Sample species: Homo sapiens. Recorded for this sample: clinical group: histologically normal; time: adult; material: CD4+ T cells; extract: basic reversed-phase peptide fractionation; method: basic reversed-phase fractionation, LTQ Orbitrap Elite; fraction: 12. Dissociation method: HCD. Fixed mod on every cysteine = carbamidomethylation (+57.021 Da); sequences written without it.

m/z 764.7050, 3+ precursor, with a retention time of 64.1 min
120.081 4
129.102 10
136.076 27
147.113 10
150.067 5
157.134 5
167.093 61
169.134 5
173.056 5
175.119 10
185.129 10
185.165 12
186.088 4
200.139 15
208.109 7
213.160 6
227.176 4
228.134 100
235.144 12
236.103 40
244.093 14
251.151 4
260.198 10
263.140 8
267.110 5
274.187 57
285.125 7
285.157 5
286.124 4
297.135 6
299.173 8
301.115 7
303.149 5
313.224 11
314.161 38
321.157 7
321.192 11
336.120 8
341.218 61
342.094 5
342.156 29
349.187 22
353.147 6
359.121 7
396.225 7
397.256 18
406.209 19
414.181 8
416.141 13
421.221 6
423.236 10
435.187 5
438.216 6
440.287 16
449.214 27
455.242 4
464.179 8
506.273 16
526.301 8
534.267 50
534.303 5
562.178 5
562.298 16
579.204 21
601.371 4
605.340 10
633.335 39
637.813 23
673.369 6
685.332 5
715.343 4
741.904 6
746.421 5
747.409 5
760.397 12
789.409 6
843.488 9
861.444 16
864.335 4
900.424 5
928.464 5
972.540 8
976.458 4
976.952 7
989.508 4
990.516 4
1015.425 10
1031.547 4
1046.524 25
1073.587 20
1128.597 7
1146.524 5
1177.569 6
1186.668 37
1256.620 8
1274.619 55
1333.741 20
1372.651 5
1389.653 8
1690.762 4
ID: (carb)-ALIVYGDQDPMGQTSFEHLK
Certainty: 0.99
Modified residues: carbamylation on the N-terminus
Calculated monoisotopic mass: 2291.0892 Da
Share of listed intensity explained: 39%
From protein: Putative protein-lysine deacylase ABHD14B (ABHD14B, Q96IU4)
Measured neutral mass: 2291.093 Da
Stretches of unproven order: A1-L2, Y5-Q8
Annotated peaks: b2 at 228.134, b3 at 341.218, y11 at 1274.619, imm(Y) at 136.076, y9 at 1046.524, y11^2+ at 637.813, y3 at 397.256, y7 at 861.444, b4 at 440.287, a2 at 200.139, internal GDQD at 416.141, y6 at 760.397, a3 at 313.224, y1-H2O at 129.102, y2 at 260.198, y1 at 147.113, internal YGD at 336.120, internal PMGQ at 414.181, y11-H2O at 1256.620, y12 at 1389.653, internal YGDQ at 464.179, y4 at 526.301, internal GDQ at 301.115, y17^2+ iso1 at 976.952, internal DQD at 359.121, y10 at 1177.569, y5 at 673.369, internal VYGD at 435.187, internal PMG at 286.124, y8 iso1 at 990.516, y8 at 989.508, y17^2+ at 976.458, imm(F) at 120.081